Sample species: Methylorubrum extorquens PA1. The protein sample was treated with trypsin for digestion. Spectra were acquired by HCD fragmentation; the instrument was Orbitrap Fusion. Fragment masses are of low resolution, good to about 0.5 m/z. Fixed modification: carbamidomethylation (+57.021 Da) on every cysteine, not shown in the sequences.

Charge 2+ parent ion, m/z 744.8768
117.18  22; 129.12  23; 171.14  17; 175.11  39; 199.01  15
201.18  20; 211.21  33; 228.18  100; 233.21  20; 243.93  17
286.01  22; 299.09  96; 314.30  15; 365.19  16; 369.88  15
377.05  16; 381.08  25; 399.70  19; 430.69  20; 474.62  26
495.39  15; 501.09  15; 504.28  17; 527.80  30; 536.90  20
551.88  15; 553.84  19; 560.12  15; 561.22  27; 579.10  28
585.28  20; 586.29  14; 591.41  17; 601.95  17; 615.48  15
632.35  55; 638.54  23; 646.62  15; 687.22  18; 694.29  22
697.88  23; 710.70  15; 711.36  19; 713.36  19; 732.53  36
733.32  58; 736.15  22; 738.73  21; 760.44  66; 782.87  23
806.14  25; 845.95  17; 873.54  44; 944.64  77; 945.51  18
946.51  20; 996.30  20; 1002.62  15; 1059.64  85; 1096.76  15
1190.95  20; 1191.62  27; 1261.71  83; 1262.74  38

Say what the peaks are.
y1: 175.11
b2-NH3: 211.21
b2: 228.18
b3: 299.09
y5: 561.22
y6: 632.35
b7-H2O: 711.36
prec-H2O²⁺: 736.15
y7: 760.44
y8: 873.54
y9: 944.64
y9 M+1: 945.51
y10: 1059.64
y12: 1261.71
y12 M+1: 1262.74

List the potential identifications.
VQAMDALQAALSDR, 0.99

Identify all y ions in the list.
y1, y5, y6, y7, y8, y9, y10 and y12.

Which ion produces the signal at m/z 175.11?
The identity of the m/z 175.11 peak is y1: the last residue (R), charge 1+.